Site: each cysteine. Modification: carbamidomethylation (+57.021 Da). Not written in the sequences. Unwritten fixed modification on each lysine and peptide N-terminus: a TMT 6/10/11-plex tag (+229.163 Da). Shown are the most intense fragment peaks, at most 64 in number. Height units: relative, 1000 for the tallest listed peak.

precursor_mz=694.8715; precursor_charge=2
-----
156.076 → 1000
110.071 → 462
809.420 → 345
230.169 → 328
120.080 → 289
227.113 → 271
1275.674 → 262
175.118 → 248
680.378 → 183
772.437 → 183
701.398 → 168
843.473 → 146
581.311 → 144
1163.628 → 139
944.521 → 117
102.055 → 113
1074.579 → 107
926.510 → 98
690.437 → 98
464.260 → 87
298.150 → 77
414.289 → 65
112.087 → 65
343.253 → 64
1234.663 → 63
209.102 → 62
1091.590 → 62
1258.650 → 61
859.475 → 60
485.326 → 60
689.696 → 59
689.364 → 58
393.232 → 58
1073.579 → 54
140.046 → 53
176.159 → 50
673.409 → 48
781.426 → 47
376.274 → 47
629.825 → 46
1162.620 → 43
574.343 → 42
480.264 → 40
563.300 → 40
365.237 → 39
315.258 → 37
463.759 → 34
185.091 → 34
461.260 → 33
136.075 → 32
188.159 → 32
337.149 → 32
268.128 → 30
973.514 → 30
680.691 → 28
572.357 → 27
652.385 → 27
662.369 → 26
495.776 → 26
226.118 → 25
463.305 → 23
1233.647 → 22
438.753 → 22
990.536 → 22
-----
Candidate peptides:
1) LAASEAATFAAH (confidence 0.99)
Modifications: only the fixed ones
Formula: C59[13C]4H98N15[15N]O19
Theoretical neutral mass: 1387.7299 Da
Intensity explained: 56%
Cleavages seen: 11 of 11
Protein: Short-chain specific acyl-CoA dehydrogenase, mitochondrial (NEMVEDRAFT_v1g179716, A7RMA8)
Residues: 357-368
Protein's organism: Nematostella vectensis
Termini: one end was not made by the enzyme
Labelled peaks: 156.076 y1, 110.071 immonium H, 230.169 intact tag, 120.080 immonium F, 227.113 y2, 772.437 b6, 701.398 b5, 843.473 b7, 944.521 b8, 102.055 immonium E, 926.510 b8-H2O, 298.150 y3, 414.289 b2, 343.253 b1, 209.102 y2-H2O, 1091.590 b9, 485.326 b3, 1073.579 b9-H2O, 673.409 a5, 1162.620 b10, 315.258 a1, 572.357 b4

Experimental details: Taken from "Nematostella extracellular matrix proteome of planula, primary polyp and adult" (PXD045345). Sample species: Nematostella vectensis. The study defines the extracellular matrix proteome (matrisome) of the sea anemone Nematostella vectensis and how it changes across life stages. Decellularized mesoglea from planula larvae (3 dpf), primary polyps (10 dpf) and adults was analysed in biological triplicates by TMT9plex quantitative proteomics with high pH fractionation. Conditions of this sample: material: decellularized mesoglea (extracellular matrix). Cleaved with trypsin. Tandem mass spectra were obtained on Q Exactive.